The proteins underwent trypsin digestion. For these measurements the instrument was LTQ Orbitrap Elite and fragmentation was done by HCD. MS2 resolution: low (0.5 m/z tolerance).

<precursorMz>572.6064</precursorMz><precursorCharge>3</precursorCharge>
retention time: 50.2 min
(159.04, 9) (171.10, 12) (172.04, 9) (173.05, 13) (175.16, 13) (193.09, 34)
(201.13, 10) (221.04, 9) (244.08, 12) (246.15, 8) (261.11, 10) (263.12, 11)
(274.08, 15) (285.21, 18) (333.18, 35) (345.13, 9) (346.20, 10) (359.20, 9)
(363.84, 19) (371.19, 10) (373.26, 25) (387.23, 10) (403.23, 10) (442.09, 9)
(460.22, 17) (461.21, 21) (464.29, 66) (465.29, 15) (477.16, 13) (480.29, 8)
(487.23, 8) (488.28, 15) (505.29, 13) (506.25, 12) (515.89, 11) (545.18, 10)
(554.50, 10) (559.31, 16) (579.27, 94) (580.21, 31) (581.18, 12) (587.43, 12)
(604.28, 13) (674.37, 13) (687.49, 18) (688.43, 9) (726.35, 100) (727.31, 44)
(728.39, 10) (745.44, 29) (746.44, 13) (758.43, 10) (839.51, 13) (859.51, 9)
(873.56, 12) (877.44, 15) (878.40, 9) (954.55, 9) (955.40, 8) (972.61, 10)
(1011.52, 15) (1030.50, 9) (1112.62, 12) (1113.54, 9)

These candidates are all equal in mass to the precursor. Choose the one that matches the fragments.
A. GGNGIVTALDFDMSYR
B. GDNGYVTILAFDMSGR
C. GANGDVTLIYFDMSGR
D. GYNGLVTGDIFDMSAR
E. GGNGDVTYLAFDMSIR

It is D, GYNGLVTGDIFDMSAR. Series b and y, matched ions: 2 for A, 3 for B, 2 for C, 16 for D and 5 for E.

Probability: 0.99
Peak labels:
726.35,y6
579.27,y5
464.29,y4
727.31,y6 M+1
333.18,y3
193.09,a2
580.21,y5 M+1
363.84,y6^2
465.29,y4 M+1
1011.52,y9
488.28,b5-NH3
877.44,b9
604.28,b6
839.51,y7
505.29,b5
175.16,y1
1112.62,y10
221.04,b2
1113.54,y10 M+1
954.55,y8
878.40,b9 M+1
246.15,y2